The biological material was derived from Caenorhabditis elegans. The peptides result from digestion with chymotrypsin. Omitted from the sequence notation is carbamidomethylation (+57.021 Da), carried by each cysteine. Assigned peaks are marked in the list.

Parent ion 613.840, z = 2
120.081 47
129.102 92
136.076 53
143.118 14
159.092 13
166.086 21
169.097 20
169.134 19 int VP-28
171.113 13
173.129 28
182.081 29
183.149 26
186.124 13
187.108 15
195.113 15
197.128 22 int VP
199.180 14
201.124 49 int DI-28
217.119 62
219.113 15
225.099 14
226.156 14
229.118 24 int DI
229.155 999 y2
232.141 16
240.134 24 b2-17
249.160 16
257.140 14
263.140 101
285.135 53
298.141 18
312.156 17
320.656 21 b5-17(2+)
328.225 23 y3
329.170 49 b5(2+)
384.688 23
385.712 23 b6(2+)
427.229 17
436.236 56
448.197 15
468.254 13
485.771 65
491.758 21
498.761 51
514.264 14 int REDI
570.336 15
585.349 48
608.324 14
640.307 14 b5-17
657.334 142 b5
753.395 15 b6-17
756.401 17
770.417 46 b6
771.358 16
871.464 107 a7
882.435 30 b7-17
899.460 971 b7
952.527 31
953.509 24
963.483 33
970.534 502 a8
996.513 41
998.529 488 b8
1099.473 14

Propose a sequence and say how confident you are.
KQREDIEVPL (prob. 99%)

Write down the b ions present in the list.
b5, b6, b7 and b8.

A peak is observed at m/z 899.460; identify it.
m/z 899.460 is labelled b7, which refers to the first 7 residues (KQREDIE), charge 1+.